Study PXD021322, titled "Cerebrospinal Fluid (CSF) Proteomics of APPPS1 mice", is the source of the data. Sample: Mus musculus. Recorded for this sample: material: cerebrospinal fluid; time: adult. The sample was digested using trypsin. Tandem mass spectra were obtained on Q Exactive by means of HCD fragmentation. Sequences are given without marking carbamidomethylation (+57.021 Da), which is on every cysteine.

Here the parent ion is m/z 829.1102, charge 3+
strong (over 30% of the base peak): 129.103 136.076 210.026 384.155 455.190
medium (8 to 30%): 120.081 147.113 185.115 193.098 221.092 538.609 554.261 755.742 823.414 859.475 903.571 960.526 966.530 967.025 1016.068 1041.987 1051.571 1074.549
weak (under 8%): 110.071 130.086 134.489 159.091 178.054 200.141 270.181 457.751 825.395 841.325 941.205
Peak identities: y1 = 147.113, y7 = 859.475, y8 = 960.526, y18++ = 966.530, y19++ = 1016.068, y21+++ = 755.742, b2 = 221.092, b3 = 384.155, b4 = 455.190, b5 = 554.261, y1-H2O = 129.103, y1-NH3 = 130.086, a2 = 193.098, KA internal = 200.141, VAV internal = 270.181, imm(Y) = 136.076, imm(W) = 159.091, y18++ M+1 = 967.025
Sequences that fit:
1) GYYAVAVVKASDTSITWNNLKGK (probable)
Elemental formula: C113H177N29O34 | Theoretical neutral mass: 2484.3013 Da | Explained intensity: 64% | Backbone bonds with an ion: 7 of 22 | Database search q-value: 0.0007 | Precursor neutral mass: 2484.309 Da | Residues the ladder does not order: G1-Y2, A6-I15, W17-G22